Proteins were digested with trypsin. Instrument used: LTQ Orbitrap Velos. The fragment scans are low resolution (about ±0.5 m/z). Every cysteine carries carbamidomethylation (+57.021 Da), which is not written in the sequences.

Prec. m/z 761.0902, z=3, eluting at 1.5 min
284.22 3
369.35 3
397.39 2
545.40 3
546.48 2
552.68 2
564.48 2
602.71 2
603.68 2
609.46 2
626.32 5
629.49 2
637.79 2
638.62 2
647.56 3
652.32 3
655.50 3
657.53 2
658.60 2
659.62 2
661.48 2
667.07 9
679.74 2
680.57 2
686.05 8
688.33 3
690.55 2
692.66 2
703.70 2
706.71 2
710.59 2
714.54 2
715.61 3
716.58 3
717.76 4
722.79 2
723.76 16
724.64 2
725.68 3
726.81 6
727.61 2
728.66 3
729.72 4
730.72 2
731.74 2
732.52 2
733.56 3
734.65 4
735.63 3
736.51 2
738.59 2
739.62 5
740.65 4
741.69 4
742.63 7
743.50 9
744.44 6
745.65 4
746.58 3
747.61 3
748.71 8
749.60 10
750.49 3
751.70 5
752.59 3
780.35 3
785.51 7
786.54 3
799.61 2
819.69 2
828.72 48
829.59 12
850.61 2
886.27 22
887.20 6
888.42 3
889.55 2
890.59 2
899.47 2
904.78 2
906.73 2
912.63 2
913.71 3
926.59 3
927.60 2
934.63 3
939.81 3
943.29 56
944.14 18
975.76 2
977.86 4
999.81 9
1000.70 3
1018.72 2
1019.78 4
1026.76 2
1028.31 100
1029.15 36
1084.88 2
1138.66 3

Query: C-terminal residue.
Arginine, symbol R.

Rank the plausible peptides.
LLGLNDPLIQISSFDRPNIR
Probability: 0.99

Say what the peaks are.
| m/z | ion |
|---|---|
| 284.22 | b3 |
| 397.39 | b4 |
| 626.32 | b6 |
| 655.50 | y5 |
| 667.07 | y11²⁺ |
| 686.05 | y18³⁺ |
| 723.76 | y12²⁺ or y19³⁺ |
| 828.72 | y14²⁺ |
| 886.27 | y15²⁺ |
| 943.29 | y16²⁺ |
| 999.81 | y17²⁺ |
| 1028.31 | y18²⁺ |

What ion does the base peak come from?
The ion y18²⁺ gives the peak at m/z 1028.31; it corresponds to the last 18 residues (GLNDPLIQISSFDRPNIR), charge 2+.